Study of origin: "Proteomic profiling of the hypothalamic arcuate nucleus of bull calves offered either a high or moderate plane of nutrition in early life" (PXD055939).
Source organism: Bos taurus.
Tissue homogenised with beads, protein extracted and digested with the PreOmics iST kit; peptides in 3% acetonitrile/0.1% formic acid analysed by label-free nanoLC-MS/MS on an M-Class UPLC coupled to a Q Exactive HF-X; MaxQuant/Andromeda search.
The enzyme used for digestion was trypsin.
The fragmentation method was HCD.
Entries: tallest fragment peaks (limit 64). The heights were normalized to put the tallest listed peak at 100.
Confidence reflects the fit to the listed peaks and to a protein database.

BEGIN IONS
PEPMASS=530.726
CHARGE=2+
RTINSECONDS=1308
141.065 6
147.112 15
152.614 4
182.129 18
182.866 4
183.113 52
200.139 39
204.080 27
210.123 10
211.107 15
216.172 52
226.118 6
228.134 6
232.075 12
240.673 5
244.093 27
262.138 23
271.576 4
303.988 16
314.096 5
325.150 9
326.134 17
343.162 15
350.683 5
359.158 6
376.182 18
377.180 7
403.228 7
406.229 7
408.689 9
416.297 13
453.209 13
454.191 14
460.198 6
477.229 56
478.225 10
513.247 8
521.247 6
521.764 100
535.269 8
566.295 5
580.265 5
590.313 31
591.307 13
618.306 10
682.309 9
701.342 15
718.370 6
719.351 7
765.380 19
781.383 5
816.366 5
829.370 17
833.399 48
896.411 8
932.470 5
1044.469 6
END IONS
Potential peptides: {"C[+57.0215]AFM[+15.9949]ETSAK": "90%"}
PTMs: carbamidomethylation on C1 and oxidation on M4
Share of listed intensity explained: 18%
Backbone bonds with an ion: 5 of 8
Precursor neutral mass: 1059.437 Da
Order not fixed by the main ion series: C1-A2, T6-A8
What each peak is: {"y1": 147.112, "y4": 406.229, "y5": 535.269, "y6": 682.309, "y7": 829.370, "b2": 232.075, "y2-H2O": 200.139, "y6-CH4SO": 618.306, "y7-CH4SO": 765.380, "a2": 204.080}
Probably mixed in: QVDQLTNDK (2+), giving b2 228.134, y2 262.138, b3 343.162, y3 376.182, y4 477.229, y5 590.313, y6 718.370, y7 833.399, y8 932.470